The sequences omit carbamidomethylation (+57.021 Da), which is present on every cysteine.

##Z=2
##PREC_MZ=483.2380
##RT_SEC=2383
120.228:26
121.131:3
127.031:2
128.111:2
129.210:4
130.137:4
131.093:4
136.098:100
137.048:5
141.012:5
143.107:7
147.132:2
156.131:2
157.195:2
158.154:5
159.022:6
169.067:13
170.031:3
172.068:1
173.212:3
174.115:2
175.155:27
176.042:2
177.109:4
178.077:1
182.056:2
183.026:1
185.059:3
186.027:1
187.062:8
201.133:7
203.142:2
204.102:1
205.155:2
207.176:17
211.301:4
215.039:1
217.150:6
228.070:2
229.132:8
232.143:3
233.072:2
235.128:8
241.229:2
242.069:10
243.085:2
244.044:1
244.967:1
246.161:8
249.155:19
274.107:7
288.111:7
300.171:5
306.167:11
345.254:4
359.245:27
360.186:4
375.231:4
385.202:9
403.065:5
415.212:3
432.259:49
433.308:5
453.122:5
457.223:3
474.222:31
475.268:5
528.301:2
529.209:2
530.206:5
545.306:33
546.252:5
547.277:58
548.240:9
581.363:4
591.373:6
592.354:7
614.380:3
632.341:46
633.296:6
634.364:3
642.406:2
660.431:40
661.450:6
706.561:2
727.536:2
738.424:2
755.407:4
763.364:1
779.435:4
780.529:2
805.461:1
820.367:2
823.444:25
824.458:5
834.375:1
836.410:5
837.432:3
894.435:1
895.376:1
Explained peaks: b2-18 (169.067), y2-17 (229.132), y2 (246.161), SAD internal (274.107), y3 (359.245), y4-17 (457.223), p-18^2+ (474.222), y5-17 (528.301), y5 (545.306), y6 (632.341), y7 (779.435), y8 (836.410)
Assignment: EGFSADLAR (0.99)
PTMs: none
Precursor mass error: +0.0 ppm
Share of listed intensity explained: 22%
Bonds covered: 6 of 8
Neutral mass: 964.461 Da
Order not fixed by the main ion series: A5-D6, A8-R9

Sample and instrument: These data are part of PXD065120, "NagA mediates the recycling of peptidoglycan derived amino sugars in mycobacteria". Derived from Mycolicibacterium smegmatis. Sample details: material: whole cells; medium: Middlebrook 7H9; time: mid-exponential phase (OD600 0.8); genotype: nagA deletion mutant. Digestion of the proteins employed trypsin. Acquisition instrument: Orbitrap Fusion.